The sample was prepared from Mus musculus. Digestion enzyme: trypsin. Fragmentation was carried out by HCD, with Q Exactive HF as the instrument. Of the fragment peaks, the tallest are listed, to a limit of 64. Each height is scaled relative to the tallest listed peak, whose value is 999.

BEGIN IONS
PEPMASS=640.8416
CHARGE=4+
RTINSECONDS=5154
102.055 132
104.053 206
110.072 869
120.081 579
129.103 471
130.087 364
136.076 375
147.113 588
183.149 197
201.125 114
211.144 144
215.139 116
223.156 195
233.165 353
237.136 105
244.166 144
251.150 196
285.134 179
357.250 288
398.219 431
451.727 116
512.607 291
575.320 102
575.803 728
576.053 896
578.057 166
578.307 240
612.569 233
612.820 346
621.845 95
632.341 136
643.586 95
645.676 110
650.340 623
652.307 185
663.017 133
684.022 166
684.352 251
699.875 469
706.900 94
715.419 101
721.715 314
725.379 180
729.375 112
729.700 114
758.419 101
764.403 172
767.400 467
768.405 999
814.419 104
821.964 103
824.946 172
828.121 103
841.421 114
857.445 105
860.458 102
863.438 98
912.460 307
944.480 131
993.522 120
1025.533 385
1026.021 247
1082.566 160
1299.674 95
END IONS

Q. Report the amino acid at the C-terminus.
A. That is lysine (K).

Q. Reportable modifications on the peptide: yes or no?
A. No, nothing to report.

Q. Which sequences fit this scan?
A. IFHIDTNALHVPRDGAEVMSPLK
How sure: very high, 99%

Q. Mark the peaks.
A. 147.113 [y1] | 357.250 [y3] | 575.320 [y5] | 1299.674 [y12] | 650.340 [y12²⁺] | 699.875 [y13²⁺] | 768.405 [y14²⁺] | 512.607 [y14³⁺] | 824.946 [y15²⁺] | 860.458 [y16²⁺] | 645.676 [y18³⁺] | 684.022 [y19³⁺] | 721.715 [y20³⁺] | 767.400 [y21³⁺] | 575.803 [y21⁴⁺] | 612.569 [y22⁴⁺] | 398.219 [b3] | 841.421 [b7] | 912.460 [b8] | 1025.533 [b9] | 993.522 [b18²⁺] | 129.103 [y1-H2O] | 130.087 [y1-NH3] | 857.445 [y8-NH3] | 233.165 [a2] | 183.149 [internal PL-CO] | 211.144 [internal PL] | 223.156 [internal HI-CO] | 237.136 [internal HV] | 251.150 [internal HI] | 285.134 [internal FH] | 102.055 [immonium E] | 104.053 [immonium M] | 110.072 [immonium H] | 120.081 [immonium F] | 576.053 [y21⁴⁺ isotope] | 612.820 [y22⁴⁺ isotope] | 684.352 [y19³⁺ isotope]